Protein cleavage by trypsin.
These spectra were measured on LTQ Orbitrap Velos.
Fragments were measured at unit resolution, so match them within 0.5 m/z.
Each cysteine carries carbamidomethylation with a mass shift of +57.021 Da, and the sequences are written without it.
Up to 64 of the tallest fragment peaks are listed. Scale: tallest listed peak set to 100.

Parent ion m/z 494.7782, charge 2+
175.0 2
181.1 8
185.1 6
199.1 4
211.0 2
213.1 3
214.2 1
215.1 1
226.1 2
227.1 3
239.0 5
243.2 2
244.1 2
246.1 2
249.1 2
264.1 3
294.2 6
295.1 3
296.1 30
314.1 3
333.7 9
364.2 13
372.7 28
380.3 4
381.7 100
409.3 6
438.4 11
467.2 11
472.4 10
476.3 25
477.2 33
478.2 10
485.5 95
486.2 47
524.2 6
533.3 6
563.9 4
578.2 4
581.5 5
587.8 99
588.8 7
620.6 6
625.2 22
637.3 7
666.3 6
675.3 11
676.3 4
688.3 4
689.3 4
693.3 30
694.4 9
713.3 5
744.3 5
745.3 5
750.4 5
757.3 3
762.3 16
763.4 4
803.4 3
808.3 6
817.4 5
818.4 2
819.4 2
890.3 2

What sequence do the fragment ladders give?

The precursor sits at m/z 494.7782 with charge 2+, so the neutral mass is 987.542 Da.

y ladder as read from the C-terminus, with water plus a proton (19.018) as the base:
y(n) 181.1: +162.1 = an unread stretch
y(n) 296.1: +115.0 = D
y(n) 524.2: +228.1 = a mass that would fit D + L/I, or E + V, or M + P, or N + N
y(n) 625.2: +101.0 = T
y(n) 762.3: +137.1 = H
How far from the last y ion to MH+? 226.2 = a mass that would fit E + P, or L/I + L/I

b ladder (N-terminus first), start = proton (1.007):
b2 227.1: +226.1 = a mass that would fit E + P, or L/I + L/I
b3 364.2: +137.1 = H
b(n) 693.3: +329.1 = an unread stretch
b(n) 808.3: +115.0 = D
Last b ion to MH+ minus water: 162.2 = an unread stretch

That gives [226.1]HT[228.1]D[162.1]; these steps do not settle the rest.

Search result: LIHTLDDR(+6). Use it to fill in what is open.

LI accounts for the 226.1 gap (calc. 226.168).
LD accounts for the 228.1 gap (calc. 228.111).
R(+6) accounts for the 162.1 gap (calc. 162.121).
Total: 987.544 Da calculated, 987.542 Da from the precursor.

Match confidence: 99%
Identified fragments:
m/z 181.1: y1
m/z 199.1: a2
m/z 227.1: b2
m/z 296.1: y2
m/z 364.2: b3
m/z 372.7: y6-H2O²⁺
m/z 381.7: y6²⁺
m/z 438.4: y7²⁺
m/z 485.5: prec-H2O²⁺
m/z 524.2: y4
m/z 625.2: y5
m/z 675.3: b6-H2O
m/z 676.3: b6-H2O 13C
m/z 693.3: b6
m/z 694.4: b6 13C
m/z 744.3: y6-H2O
m/z 745.3: y6-NH3
m/z 762.3: y6
m/z 763.4: y6 13C
m/z 808.3: b7